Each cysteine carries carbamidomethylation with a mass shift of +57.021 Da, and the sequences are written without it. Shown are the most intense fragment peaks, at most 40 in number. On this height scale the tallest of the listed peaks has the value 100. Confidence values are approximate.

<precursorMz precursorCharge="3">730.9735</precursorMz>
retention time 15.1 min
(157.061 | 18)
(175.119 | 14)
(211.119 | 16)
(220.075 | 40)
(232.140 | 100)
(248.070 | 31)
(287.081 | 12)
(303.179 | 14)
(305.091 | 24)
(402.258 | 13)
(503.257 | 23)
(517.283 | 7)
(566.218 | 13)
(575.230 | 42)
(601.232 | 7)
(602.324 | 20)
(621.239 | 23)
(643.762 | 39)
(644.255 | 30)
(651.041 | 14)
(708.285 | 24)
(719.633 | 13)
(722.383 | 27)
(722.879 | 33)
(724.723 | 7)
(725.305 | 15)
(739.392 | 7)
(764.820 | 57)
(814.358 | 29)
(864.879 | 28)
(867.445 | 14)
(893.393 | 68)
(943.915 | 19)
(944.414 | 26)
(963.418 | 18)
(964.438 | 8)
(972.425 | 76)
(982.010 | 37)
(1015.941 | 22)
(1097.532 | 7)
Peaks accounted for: 175.119 (y1 +R), 232.140 (y2 +G), 621.239 (y6), 575.230 (y10^2+), 643.762 (y11^2+ +H), 708.285 (y12^2+ +E), 764.820 (y13^2+ +I), 814.358 (y14^2+ +V), 864.879 (y15^2+ +T), 893.393 (y16^2+ +G), 943.915 (y17^2+ +T), 972.425 (y18^2+ +G), 1015.941 (y19^2+ +S), 248.070 (b2 +CS), 305.091 (b3 +G), 566.218 (y10-H2O^2+), 963.418 (y18-H2O^2+), 287.081 (b3-H2O), 220.075 (a2), 725.305 (parent-NH3^3+), 944.414 (y17^2+ M+1)
Top hit: CSGTGTVIEHPCRDCGGDGR
Match confidence: very high
Molecular formula: C83H135N31O33S3
Calculated mass: 2189.9001 Da
Mass error: -0.6 ppm
Explained intensity: 70%
Cleavages seen: 13 of 19
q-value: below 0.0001
Species: Frankia alni
Residues whose order the peaks leave open: P11-D14, C15-D18

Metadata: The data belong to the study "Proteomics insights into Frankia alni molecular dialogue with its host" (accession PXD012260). Taxonomy: Frankia alni ACN14a. Sample details: strain: ACN14a. Protease used: trypsin. The instrument in this experiment was Q Exactive.